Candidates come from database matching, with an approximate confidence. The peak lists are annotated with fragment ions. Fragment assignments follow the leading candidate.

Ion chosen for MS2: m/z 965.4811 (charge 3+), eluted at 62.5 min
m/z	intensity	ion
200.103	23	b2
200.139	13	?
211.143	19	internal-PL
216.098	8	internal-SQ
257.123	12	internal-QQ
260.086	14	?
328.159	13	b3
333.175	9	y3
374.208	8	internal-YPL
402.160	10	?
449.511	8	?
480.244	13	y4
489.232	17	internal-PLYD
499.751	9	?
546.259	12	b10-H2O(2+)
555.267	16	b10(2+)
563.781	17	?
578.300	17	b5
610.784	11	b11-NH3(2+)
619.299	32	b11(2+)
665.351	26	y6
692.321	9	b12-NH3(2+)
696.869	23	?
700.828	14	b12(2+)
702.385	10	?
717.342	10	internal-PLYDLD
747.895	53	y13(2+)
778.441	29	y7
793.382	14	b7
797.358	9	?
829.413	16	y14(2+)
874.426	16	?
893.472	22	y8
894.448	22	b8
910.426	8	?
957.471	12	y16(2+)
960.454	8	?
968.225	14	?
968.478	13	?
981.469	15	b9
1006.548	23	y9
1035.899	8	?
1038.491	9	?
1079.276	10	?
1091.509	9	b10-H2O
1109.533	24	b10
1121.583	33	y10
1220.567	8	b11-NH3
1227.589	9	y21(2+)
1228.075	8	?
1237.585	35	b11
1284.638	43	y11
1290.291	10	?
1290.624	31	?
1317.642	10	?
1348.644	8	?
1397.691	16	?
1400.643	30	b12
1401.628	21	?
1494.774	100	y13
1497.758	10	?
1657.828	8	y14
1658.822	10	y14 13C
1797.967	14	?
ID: AQQIHSQTSQQYPLYDLDLGKFGEK - 0.99
PTMs: none
Chemical formula: C129H196N34O42
Calculated monoisotopic mass: 2893.4246 Da
Cleavages seen: 18 of 24
From protein: Desmoplakin (DSP, P15924)
Observed mass: 2893.421 Da
Order not fixed by the main ion series: A1-Q2, S6-Q7, P13-L14, G20-K21, G23-K25

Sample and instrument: The biological source of the sample is Homo sapiens. Recorded for this sample: strain: HEK293; material: cell lysate; extract: GFP-Trap affinity pull-down. Digest: trypsin. Acquisition details: instrument Q Exactive HF-X, fragmentation HCD.